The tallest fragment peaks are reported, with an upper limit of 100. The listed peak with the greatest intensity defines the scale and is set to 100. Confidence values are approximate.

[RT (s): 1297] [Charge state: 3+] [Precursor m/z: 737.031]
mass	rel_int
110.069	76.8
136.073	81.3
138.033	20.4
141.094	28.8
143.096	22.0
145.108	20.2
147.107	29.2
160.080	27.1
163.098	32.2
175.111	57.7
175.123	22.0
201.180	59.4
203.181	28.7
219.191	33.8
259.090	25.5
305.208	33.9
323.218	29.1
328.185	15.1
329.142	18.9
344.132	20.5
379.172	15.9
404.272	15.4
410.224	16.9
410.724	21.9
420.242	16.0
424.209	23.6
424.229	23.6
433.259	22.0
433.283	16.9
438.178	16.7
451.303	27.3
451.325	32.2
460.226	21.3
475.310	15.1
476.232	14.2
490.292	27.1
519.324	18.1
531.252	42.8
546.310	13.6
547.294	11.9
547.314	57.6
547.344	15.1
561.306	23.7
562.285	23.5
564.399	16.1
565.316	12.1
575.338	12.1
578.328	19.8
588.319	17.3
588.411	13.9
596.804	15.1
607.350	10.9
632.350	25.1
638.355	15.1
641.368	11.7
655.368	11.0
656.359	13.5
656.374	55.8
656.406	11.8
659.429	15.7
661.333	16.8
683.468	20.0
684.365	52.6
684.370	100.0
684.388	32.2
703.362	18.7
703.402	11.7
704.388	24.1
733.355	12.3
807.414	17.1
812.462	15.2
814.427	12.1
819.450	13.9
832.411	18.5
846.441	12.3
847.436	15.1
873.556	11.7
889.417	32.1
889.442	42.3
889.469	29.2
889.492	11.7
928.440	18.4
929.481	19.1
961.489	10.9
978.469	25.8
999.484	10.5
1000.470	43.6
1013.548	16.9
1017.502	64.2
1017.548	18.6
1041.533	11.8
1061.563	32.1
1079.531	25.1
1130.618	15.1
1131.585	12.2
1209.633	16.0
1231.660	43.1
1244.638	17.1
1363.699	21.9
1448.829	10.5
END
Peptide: [iTRAQ8plex]-QGGHYMTLQGEAASLADR (almost certain)
Mods: an iTRAQ 8-plex tag on the N-terminus; Formula: C86[13C]7H149N28[15N]O31S; Calculated monoisotopic mass: 2208.0900 Da; Explained intensity: 32%; Order not fixed by the main ion series: Q1-G2, S14-R18
Interpreted peaks:
684.370,b4
136.073,immonium Y
110.069,immonium H
1017.502,y10
547.314,b3
656.374,a4
1000.470,y10-NH3
531.252,b7-H2O(2+)
889.442,y9
490.292,b2
978.469,b6
1079.531,b7
561.306,y5
424.229,b5(2+)
703.362,y7
832.411,y8
519.324,a3
847.436,b5
596.804,b8(2+)
999.484,y10-H2O

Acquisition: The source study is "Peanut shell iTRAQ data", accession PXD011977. Material from Arachis hypogaea was analysed. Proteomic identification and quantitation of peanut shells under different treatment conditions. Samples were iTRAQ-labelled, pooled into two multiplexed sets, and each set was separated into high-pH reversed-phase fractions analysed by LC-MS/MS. Recorded for this sample: run type: fraction series; material: shell; extract: high-pH reversed-phase peptide fraction; itraq channels: mixed treatment conditions. Digest: trypsin. Mass spectrometer used: TripleTOF 5600.